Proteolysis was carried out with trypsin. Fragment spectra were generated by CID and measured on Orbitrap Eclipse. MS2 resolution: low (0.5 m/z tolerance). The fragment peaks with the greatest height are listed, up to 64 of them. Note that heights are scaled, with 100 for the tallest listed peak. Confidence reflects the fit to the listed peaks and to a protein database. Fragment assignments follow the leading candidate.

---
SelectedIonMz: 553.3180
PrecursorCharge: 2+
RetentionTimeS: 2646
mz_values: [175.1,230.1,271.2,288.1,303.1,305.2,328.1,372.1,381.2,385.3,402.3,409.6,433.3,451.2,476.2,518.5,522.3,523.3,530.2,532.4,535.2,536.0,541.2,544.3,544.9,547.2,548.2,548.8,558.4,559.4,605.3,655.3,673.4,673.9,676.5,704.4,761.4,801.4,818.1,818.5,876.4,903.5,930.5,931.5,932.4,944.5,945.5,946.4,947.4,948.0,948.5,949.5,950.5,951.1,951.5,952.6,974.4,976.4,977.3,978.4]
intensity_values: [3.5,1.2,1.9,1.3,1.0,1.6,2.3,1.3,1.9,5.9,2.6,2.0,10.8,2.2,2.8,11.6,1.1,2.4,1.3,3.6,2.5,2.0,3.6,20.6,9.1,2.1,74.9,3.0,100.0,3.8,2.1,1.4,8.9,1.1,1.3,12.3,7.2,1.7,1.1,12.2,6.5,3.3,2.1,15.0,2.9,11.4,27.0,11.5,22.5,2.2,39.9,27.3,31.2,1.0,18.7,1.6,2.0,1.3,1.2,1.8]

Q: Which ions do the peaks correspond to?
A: 175.1 -> y(1), 402.3 -> y(4), 558.4 -> y(6), 673.4 -> y(7), 433.3 -> b(1), 548.2 -> b(2), 605.3 -> b(3), 704.4 -> b(4), 761.4 -> b(5), 818.5 -> b(6), 931.5 -> b(7), 385.3 -> y(4)-NH3, 541.2 -> y(6)-NH3, 903.5 -> a(7), 544.3 -> parent-H2O 2+, 559.4 -> y(6) isotope, 932.4 -> b(7) isotope

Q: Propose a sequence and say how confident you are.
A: [+304.2071]-QDGVGGLR (confidence 0.99)

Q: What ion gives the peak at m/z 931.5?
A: Identity of m/z 931.5: b(7) - the first 7 residues (QDGVGGL), charge 1+.

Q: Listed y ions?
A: y1, y4, y6 and y7.

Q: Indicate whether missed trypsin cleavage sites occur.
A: Count: 0.